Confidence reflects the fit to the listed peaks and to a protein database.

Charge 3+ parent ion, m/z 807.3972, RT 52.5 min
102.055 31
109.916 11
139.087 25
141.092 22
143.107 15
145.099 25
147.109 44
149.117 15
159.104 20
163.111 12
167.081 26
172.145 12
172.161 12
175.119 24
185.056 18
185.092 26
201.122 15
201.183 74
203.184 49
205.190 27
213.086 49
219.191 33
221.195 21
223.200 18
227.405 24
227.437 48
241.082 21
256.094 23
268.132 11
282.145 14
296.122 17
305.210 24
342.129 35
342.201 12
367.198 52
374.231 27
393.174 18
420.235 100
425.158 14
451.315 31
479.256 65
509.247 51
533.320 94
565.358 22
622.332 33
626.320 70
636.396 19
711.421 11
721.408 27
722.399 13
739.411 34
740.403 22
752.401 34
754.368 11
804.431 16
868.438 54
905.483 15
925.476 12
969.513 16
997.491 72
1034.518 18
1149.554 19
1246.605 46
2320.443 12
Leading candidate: (+304.21)-C(+71.04)FIEEIPDETM(+15.99)VIGNYR
Confidence in the match: tentative, 50%
Other candidates: (+304.21)-C(+71.04)FIEEIP(+15.99)DETMVIGNYR - tentative, 40%
Same sequence; the site is what is uncertain.
Interpreted peaks under the best match:
Imm-E	102.055
y1	175.119
cleaved tag	305.210
int. PDE	342.129
b1	479.256
y4	509.247
y5	622.332
b2	626.320
a3	711.421
y6	721.408
b3	739.411
y7-CH4SO	804.431
b4	868.438
y8-CH4SO	905.483
b5	997.491
y10-CH4SO	1149.554
y11-CH4SO	1246.605

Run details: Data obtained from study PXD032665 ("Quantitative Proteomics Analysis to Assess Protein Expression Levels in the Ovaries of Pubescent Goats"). The sample was sourced from Capra hircus. Sample conditions: strain: Anhui white goat; material: ovary; itraq mix: prepubertal and pubertal ovaries. The digestion used trypsin. MS used: Q Exactive HF.